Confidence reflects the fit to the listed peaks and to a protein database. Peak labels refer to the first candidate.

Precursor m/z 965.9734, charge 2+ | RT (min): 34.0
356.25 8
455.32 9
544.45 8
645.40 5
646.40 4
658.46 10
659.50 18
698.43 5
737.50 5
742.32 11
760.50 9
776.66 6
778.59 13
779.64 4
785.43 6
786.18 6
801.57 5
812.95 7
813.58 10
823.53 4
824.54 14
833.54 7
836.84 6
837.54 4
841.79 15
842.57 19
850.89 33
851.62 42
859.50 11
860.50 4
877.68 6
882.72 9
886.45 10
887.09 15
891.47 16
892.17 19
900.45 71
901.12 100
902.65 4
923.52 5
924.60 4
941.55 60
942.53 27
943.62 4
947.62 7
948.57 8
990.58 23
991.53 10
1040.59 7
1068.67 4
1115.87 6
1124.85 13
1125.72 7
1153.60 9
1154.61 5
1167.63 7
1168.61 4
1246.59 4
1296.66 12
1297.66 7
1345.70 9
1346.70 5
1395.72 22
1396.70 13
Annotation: b5 = 544.45, b12 2+ = 698.43, b7-H2O = 760.50, b7 = 778.59, b7 isotope = 779.64, b15 2+ = 850.89, b16 2+ = 900.45, b8-H2O = 923.52, b8 = 941.55, b8 isotope = 942.53, y9 = 990.58, y9 isotope = 991.53, y10 = 1153.60, y10 isotope = 1154.61, b10 = 1167.63, b10 isotope = 1168.61, b11 = 1296.66, b11 isotope = 1297.66, b12 = 1395.72, b12 isotope = 1396.70
First choice: KGETKSFYPEEVSSMVL
Estimated confidence: 0.99
Also possible: none found
Elemental formula: C86H135N19O29S
Calculated monoisotopic mass: 1929.9394 Da
Matched intensity: 41%
Bond coverage: 8 of 16
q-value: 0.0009
Source protein: Heat shock cognate 71 kDa protein (HSPA8, P11142)
Location: 108-124
Species: Homo sapiens
Observed mass: 1929.932 Da

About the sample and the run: Biological source: Homo sapiens. Recorded for this sample: strain: MCF-10A; material: cells, GFP-CELF1 immunoprecipitate gel band; genotype: overexpression of GFP-tagged wild-type CELF1; extract: chymotrypsin digest. The protein sample was treated with chymotrypsin for digestion. Recorded with CID fragmentation (instrument: Orbitrap Fusion Lumos). Expect fragment mass errors of up to 0.5 m/z.